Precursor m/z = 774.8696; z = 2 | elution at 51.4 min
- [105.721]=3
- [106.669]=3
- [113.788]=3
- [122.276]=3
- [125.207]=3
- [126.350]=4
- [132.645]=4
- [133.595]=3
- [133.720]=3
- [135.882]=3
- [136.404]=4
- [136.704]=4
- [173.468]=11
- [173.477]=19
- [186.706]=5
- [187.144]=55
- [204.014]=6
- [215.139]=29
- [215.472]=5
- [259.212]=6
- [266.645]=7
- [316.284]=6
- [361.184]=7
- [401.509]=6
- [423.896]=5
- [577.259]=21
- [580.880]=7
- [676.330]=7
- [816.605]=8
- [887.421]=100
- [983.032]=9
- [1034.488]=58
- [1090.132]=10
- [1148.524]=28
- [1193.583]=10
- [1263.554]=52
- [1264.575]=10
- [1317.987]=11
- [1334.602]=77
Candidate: TLADNFNPVSEERG (firm, 99%)
Mods: none; Share of listed intensity explained: 70%; Bond coverage: 8 of 13; Taxon: Homo sapiens; Neutral mass: 1547.725 Da; Order taken from the database: T1-L2, N7-P8, S10-E11, E12-G14
Fragment matches:
361.184: y3
577.259: y5
676.330: y6
887.421: y8
1034.488: y9
1148.524: y10
1263.554: y11
1334.602: y12
215.139: b2
187.144: a2

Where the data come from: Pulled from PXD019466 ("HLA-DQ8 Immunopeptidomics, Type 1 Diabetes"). Material from Homo sapiens was analysed. Recorded for this sample: material: B lymphoblastoid cells (EBV-transformed), HLA-DQ8 immunopurified peptides; extract: anti-HLA-DQ immunoaffinity, acid elution. No digest: the peptides were measured without adding a protease. MS instrument: Orbitrap Fusion.